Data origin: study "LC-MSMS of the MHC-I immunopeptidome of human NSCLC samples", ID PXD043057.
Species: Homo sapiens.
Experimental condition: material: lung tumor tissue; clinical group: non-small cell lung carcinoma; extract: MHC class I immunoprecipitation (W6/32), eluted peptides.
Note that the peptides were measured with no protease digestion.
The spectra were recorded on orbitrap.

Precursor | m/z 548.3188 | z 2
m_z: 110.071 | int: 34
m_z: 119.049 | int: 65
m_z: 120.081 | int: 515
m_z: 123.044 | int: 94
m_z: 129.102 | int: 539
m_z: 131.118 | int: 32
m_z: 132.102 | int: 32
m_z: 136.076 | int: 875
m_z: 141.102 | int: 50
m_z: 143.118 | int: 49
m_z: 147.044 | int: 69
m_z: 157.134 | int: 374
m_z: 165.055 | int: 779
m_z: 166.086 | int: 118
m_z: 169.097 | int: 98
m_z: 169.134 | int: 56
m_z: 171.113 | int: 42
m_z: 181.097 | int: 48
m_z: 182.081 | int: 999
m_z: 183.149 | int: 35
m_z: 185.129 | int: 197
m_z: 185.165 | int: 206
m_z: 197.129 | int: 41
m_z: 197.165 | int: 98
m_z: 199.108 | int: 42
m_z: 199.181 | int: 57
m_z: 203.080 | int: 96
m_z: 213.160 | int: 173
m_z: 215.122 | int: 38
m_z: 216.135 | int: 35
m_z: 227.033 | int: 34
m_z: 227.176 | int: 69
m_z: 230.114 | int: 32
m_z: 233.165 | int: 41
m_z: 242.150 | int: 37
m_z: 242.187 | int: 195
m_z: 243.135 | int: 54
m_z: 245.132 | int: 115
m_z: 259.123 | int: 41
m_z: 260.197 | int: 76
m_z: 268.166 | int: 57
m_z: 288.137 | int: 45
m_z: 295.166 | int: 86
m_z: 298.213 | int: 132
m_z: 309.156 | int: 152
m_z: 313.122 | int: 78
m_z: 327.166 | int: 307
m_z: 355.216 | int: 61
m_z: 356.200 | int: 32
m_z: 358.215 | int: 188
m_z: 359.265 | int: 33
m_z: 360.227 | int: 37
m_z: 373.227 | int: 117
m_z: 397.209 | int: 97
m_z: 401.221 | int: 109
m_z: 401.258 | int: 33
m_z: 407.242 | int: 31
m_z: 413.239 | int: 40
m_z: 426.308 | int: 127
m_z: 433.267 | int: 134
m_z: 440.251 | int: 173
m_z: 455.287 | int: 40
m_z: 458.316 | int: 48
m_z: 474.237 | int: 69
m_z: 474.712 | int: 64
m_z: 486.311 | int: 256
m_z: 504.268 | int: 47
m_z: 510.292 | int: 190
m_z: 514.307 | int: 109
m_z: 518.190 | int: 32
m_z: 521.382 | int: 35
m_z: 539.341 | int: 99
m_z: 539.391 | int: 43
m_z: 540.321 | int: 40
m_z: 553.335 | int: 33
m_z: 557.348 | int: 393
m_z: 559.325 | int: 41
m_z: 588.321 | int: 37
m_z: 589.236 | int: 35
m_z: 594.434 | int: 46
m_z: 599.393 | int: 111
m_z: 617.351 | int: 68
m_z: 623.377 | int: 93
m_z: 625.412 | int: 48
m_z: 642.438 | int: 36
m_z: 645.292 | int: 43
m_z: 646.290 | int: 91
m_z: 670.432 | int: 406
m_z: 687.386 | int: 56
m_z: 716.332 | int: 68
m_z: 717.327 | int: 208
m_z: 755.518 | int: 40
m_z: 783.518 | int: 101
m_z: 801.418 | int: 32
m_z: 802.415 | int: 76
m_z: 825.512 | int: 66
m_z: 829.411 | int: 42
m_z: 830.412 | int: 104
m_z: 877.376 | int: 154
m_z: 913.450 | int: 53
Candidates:
- AILKMILMY: high
Elemental formula: C52H90N10O11S2 | Monoisotopic mass: 1094.6232 Da | Intensity explained: 37% | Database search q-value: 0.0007 | Taxon: Homo sapiens | Order taken from the database: A1-I2
Explained peaks: 182.081 (y1), 313.122 (y2), 185.129 (b2), 298.213 (b3), 426.308 (b4), 557.348 (b5), 670.432 (b6), 783.518 (b7), 539.341 (b5-H2O), 540.321 (b5-NH3), 157.134 (a2), 642.438 (a6), 755.518 (a7), 358.215 (internal MIL), 373.227 (internal LKM), 486.311 (internal ILKM), 136.076 (imm. Y)